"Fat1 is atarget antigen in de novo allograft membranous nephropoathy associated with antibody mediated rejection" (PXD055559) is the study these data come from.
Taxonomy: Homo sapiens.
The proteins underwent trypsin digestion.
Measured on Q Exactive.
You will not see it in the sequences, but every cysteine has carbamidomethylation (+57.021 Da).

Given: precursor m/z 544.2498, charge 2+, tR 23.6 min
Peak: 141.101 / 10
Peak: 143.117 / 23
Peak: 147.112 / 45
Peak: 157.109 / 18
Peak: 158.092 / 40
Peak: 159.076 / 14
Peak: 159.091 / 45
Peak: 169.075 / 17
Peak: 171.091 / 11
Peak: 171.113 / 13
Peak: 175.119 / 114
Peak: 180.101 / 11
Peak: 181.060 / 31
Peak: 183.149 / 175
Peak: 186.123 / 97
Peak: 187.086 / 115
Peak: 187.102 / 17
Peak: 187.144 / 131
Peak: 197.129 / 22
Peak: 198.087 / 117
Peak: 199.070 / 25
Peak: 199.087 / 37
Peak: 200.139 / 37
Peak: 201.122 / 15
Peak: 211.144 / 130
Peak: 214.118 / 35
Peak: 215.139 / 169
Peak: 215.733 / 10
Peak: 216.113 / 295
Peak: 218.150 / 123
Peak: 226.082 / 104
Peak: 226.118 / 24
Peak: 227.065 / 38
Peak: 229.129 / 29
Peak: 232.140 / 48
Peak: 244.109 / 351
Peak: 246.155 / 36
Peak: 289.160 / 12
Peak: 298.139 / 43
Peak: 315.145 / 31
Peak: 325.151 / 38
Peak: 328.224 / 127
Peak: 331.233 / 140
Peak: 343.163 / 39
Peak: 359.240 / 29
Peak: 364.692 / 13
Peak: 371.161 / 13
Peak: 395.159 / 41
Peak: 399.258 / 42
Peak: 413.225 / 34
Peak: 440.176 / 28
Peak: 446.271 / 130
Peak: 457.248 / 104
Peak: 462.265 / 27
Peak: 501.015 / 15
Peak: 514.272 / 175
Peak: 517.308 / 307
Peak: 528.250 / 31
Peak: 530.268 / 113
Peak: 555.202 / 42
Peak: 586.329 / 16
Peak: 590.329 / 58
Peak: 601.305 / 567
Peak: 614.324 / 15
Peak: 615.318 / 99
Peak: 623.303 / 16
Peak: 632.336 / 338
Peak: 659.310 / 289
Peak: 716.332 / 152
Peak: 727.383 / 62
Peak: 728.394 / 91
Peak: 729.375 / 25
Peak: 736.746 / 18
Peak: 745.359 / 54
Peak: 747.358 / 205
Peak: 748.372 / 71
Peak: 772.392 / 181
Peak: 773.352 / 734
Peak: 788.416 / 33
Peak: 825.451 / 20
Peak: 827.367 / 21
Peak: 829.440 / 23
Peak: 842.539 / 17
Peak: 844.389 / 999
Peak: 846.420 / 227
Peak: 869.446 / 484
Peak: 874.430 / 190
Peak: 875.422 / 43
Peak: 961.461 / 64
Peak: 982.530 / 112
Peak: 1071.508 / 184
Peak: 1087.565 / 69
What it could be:
  GWAGDSGPQGR (99%)
Mods: none
Molecular formula: C45H66N16O16
Matched intensity: 38%
Cleavages seen: 8 of 10
Protein match: Collagen alpha-2(IV) chain (COL4A2, P08572)
Matched peaks: 844.389 y9 | 773.352 y8 | 601.305 y6 | 244.109 b2 | 216.113 a2 | 514.272 y5 | 716.332 y7 | 175.119 y1 | 457.248 y4 | 232.140 y2 | 159.091 imm(W) | 158.092 y1-NH3 | 315.145 b3 | 827.367 y9-NH3 | 157.109 y1-H2O